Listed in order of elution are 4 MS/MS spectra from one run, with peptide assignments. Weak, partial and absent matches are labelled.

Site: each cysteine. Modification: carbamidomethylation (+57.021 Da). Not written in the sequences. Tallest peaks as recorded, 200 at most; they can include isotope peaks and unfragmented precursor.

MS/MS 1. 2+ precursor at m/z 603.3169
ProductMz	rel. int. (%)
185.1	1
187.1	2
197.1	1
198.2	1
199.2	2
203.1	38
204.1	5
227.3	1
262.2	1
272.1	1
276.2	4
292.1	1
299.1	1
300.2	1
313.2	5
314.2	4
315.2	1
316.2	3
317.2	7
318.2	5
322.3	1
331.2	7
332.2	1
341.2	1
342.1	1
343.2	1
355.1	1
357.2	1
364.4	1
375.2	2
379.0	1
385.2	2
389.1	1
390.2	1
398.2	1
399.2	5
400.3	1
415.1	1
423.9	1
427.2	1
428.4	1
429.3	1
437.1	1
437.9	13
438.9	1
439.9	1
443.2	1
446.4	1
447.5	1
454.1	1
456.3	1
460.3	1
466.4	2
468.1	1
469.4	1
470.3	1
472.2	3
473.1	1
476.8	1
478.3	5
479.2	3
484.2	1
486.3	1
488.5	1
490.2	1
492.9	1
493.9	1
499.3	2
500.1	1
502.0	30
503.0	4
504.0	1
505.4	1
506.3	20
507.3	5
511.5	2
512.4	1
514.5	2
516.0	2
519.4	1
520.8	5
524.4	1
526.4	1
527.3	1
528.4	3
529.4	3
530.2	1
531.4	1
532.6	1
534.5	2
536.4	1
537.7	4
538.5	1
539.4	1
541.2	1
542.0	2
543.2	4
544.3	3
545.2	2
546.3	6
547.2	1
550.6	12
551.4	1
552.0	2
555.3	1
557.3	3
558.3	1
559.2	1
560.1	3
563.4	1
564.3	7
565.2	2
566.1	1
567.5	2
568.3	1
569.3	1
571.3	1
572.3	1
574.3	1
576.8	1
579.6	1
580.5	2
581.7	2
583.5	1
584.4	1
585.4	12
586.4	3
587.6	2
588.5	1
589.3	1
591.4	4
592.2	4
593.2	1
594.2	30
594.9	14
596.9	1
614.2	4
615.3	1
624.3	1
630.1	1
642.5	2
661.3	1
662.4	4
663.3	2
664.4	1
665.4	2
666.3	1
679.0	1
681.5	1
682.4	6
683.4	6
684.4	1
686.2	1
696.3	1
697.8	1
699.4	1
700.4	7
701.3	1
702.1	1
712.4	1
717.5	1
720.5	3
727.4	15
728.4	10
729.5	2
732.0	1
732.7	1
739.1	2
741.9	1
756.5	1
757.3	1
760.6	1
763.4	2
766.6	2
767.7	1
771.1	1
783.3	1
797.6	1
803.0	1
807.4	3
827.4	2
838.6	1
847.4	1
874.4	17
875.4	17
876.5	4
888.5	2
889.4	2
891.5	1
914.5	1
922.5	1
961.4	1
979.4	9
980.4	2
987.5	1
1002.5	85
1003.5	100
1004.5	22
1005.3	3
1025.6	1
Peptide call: LIGDSGVGKSCL (0.60) / LIGDSGVGKTCV (0.30)
Observed mass: 1204.619 Da
Identified fragments (top candidate): 399.2 [b4], 400.3 [b4 13C], 543.2 [b6], 546.3 [y5-18], 547.2 [y5-18 13C], 564.3 [y5], 565.2 [y5 13C], 594.2 [prec-18^2+], 642.5 [b7], 720.5 [y7], 807.4 [y8], 827.4 [b9], 979.4 [y10], 980.4 [y10 13C]

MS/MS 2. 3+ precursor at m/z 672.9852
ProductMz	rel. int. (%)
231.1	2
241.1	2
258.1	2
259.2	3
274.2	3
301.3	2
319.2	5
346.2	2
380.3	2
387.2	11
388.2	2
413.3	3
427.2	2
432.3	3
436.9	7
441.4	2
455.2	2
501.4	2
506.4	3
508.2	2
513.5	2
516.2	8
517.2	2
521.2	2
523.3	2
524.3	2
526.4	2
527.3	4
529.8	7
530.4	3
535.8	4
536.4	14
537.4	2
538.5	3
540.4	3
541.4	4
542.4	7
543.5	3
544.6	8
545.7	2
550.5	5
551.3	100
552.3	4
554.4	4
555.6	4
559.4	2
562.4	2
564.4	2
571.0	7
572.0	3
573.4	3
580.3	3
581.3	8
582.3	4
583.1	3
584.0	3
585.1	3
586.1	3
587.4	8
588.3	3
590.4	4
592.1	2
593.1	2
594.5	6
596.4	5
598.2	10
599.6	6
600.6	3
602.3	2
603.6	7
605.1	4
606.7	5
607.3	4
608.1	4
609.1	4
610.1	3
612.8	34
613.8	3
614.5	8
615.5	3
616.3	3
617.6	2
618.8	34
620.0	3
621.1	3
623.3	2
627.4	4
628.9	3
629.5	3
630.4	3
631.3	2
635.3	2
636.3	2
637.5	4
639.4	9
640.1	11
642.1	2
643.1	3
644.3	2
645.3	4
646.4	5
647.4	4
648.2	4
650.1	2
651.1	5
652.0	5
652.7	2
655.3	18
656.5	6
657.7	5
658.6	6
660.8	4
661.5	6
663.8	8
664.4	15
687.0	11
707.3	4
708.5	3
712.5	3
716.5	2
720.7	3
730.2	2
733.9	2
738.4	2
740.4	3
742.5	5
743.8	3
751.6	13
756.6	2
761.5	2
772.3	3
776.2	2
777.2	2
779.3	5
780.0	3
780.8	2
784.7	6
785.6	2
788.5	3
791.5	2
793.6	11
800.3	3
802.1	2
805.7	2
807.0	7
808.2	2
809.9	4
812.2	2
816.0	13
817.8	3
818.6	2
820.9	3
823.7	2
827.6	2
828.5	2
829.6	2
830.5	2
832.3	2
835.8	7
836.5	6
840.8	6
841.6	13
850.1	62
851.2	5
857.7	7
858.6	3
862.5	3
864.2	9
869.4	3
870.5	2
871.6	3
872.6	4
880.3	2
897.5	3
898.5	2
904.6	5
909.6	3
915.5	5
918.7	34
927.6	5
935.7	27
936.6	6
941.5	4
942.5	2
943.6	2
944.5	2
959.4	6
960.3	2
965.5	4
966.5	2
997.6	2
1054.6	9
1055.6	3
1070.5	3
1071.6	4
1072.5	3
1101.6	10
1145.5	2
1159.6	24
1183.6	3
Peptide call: (pyro)-QFQEEGKEGENRAVIHY (0.99)
Share of listed intensity explained: 22%
Source protein: Actin-related protein 2/3 complex subunit 2 (ARPC2, O15144)
Residues: 130-146
Taxon: Homo sapiens
Observed mass: 2015.934 Da
Order not shown by the fragments: Q1-F2, G6-K7, G9-E10, N11-V14
Identified fragments: 259.2 [b2], 319.2 [y2], 387.2 [b3], 388.2 [b3 13C], 432.3 [y3], 516.2 [b4], 517.2 [b4 13C], 581.3 [y15-18^3+ or y15-17^3+], 612.8 [b16^3+], 645.3 [b5], 687.0 [y12^2+], 751.6 [y13^2+], 793.6 [b14^2+], 816.0 [y14^2+], 830.5 [b7], 850.1 [b15^2+], 918.7 [b16^2+], 959.4 [b8], 960.3 [b8 13C], 1145.5 [b10]

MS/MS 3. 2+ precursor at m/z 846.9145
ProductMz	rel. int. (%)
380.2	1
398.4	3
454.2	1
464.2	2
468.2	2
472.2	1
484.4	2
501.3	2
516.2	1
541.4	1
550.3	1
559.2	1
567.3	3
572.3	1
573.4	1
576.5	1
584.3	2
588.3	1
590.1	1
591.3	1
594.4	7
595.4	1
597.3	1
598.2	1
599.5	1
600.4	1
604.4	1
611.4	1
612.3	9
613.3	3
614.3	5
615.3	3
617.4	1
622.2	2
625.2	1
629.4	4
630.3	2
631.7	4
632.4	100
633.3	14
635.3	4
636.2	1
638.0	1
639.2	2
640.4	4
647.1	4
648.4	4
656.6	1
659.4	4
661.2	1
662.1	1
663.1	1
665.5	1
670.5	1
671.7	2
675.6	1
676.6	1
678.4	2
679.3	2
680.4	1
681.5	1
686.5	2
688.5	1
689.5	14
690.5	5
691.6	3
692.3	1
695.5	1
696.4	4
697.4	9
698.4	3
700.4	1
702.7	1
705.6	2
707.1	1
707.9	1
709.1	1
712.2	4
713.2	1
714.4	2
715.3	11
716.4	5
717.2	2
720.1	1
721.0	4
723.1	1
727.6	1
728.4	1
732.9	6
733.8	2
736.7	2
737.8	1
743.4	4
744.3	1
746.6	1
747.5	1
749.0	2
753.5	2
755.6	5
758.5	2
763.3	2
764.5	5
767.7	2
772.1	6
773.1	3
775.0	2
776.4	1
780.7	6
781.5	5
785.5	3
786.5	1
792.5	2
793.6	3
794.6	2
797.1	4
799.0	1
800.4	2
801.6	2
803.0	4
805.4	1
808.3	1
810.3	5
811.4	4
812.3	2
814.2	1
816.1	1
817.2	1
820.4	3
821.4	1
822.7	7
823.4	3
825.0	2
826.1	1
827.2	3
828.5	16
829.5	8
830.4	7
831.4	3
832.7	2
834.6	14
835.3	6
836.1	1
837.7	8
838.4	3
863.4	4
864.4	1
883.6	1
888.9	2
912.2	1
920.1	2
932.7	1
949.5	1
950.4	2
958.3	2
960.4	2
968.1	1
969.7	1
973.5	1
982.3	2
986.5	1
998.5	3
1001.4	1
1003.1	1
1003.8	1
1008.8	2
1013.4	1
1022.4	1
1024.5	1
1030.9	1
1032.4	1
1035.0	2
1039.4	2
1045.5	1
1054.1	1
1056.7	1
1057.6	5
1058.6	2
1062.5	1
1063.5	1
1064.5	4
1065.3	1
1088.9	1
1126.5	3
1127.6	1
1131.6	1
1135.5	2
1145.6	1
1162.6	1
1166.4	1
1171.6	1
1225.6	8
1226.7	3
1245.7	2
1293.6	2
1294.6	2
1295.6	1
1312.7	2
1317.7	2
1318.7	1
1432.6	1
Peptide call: TREELGGSPAQVSGASF (0.99)
Share of listed intensity explained: 11%
Source protein: Tapasin-related protein (TAPBPL, Q9BX59)
Residues: 336-352
Taxon: Homo sapiens
Observed mass: 1691.814 Da
Order not shown by the fragments: T1-L5, P9-A10, S13-F17
Identified fragments: 567.3 [y6], 612.3 [b5-17], 613.3 [b5-17 13C], 629.4 [b5], 630.3 [b5 13C], 678.4 [y7-17], 715.3 [a7], 743.4 [b7], 744.3 [b7 13C], 863.4 [y9], 864.4 [y9 13C], 998.5 [b10], 1064.5 [y12], 1065.3 [y12 13C], 1126.5 [b11], 1127.6 [b11 13C], 1225.6 [b12], 1226.7 [b12 13C]

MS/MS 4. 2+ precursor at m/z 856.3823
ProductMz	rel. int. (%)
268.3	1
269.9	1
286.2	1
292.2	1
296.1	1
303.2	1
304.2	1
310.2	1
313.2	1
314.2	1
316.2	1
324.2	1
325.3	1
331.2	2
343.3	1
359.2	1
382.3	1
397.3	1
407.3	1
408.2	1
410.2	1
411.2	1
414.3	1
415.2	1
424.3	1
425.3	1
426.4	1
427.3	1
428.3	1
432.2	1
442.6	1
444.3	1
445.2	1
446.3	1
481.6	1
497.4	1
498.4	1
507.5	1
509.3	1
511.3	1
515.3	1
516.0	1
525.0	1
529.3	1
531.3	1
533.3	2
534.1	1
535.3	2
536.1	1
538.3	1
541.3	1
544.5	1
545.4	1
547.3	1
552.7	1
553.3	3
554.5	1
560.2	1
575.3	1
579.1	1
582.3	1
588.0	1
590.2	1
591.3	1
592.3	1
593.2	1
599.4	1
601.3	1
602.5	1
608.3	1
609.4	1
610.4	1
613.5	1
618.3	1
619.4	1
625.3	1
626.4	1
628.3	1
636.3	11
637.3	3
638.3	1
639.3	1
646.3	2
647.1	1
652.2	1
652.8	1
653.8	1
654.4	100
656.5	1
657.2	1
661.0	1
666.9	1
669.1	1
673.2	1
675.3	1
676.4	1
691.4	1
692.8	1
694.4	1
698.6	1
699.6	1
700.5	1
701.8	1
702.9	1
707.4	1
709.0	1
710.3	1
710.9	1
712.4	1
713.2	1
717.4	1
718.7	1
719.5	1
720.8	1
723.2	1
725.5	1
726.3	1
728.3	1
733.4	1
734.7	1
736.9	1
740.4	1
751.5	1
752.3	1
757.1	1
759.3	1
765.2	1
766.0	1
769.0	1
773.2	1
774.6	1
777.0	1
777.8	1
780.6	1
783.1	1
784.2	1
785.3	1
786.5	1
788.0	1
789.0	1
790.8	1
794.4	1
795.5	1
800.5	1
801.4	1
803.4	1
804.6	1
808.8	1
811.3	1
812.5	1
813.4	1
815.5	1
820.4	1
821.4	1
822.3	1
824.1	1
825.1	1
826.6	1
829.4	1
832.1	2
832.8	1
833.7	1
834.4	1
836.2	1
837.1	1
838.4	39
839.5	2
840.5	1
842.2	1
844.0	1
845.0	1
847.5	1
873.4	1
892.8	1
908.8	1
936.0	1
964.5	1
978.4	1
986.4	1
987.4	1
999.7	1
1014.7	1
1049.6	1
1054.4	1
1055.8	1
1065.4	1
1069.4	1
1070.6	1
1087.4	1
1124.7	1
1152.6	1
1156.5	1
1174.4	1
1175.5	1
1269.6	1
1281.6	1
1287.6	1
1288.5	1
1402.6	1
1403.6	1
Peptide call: (pyro)-QSSHHPTDITSLDQY (0.50)
Observed mass: 1710.750 Da
Identified fragments: 636.3 [y11-18^2+]

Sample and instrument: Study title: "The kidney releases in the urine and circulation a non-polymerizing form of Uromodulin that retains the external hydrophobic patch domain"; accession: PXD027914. In terms of species, the sample is from Homo sapiens. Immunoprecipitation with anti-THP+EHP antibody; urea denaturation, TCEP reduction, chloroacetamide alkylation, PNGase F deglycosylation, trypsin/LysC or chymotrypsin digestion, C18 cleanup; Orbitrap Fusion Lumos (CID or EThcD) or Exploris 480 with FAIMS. Sample details: method: Orbitrap Fusion Lumos, chymotrypsin digest, CID. The proteins underwent chymotrypsin digestion. Frag. method: CID. The fragment scans are low resolution (about ±0.5 m/z).